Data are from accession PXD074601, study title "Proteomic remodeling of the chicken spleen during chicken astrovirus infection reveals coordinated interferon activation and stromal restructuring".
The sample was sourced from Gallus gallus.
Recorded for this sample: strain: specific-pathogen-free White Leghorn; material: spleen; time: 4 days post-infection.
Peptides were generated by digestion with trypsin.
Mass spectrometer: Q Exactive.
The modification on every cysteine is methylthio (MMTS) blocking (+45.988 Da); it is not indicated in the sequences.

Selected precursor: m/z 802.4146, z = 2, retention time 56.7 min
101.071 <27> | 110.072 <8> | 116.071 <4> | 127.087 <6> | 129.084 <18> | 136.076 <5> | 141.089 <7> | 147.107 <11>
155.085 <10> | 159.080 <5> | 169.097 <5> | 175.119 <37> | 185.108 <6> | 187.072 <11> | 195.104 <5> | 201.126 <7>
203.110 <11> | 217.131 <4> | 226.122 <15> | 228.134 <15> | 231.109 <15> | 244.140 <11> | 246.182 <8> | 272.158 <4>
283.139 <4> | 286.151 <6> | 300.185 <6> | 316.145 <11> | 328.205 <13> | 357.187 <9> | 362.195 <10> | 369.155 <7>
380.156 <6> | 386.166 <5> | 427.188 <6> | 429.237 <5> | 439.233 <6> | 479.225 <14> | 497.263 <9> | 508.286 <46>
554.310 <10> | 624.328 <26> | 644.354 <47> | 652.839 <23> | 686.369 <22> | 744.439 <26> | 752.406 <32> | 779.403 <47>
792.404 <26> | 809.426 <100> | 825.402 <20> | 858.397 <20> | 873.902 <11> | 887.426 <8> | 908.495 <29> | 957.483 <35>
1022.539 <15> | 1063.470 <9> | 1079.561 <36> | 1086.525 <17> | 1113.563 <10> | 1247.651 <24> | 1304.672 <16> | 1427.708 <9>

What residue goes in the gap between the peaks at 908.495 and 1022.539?
The peaks are 114.044 apart, matching asparagine (N) with residue mass 114.043.

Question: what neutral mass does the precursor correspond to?
Mass (neutral) 1602.815 Da, computed as (m/z − 1.00728) × 2.

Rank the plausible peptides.
GEIGPAGNVGPTGPAGPR, confident

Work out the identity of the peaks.
y1 175.119 | b2 187.072 | a3 272.158 | GPAG internal 283.139 | PAGNV internal 439.233 | y6 554.310 | y14 2+ 624.328 | y15 2+ 652.839 | y8 752.406 | y9-NH3 792.404 | y9 809.426 | y10 908.495 | y11 1022.539 | y12 1079.561 | y14 1247.651 | y15 1304.672

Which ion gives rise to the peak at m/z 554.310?
The ion y6 accounts for m/z 554.310: the last 6 residues (GPAGPR), charge 1+.

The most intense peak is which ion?
m/z 809.426 corresponds to y9, i.e. the last 9 residues (GPTGPAGPR), charge 1+.

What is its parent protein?
Collagen alpha-2(I) chain (COL1A2, P02467), residues 264 to 281.

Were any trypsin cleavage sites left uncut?
None present.